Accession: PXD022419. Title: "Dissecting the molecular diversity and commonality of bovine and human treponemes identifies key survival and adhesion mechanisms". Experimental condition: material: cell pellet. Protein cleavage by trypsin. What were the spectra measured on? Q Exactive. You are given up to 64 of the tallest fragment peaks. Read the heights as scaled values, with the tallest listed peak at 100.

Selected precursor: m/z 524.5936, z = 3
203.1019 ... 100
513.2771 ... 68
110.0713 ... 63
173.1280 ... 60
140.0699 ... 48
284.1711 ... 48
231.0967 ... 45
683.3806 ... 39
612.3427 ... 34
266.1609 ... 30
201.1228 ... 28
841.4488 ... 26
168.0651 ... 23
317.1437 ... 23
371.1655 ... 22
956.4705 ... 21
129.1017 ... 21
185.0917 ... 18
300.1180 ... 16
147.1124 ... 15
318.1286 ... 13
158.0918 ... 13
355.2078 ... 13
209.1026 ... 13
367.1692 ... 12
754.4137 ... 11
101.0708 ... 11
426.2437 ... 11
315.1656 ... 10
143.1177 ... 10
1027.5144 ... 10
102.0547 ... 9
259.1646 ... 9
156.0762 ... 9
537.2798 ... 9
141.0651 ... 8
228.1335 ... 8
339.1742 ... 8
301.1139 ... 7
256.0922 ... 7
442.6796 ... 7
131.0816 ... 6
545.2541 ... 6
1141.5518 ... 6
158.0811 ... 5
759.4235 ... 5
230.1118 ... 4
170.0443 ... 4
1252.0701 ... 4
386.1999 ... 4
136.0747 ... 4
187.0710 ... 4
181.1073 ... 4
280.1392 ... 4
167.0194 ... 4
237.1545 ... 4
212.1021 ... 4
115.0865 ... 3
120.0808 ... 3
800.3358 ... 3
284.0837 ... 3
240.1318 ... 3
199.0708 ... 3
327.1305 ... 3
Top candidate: TESLNADSAAVSAAHK (prob. 99%)
Monoisotopic mass: 1570.7587 Da | Protein: Protein RecA (recA, A0AA87NQ37) | Protein positions: 424-439
Fragment matches: 203.1019 a2, 513.2771 y5, 110.0713 H immonium, 173.1280 internal SL-CO, 284.1711 y2, 231.0967 b2, 683.3806 y7, 612.3427 y6, 266.1609 y2-H2O, 201.1228 internal SL, 841.4488 y9, 956.4705 y10, 129.1017 y1-H2O, 300.1180 b3-H2O, 147.1124 y1, 318.1286 b3, 355.2078 y3, 209.1026 internal AH, 367.1692 internal SAAH, 754.4137 y8, 426.2437 y4, 315.1656 internal SLN, 1027.5144 y11, 102.0547 E immonium, 228.1335 internal LN, 301.1139 internal NAD, 545.2541 b5, 1141.5518 y12, 230.1118 internal SAA, 386.1999 internal SLNA, 187.0710 internal AD, 181.1073 internal AH-CO, 280.1392 internal AAH, 212.1021 internal SAA-H2O, 800.3358 b8-H2O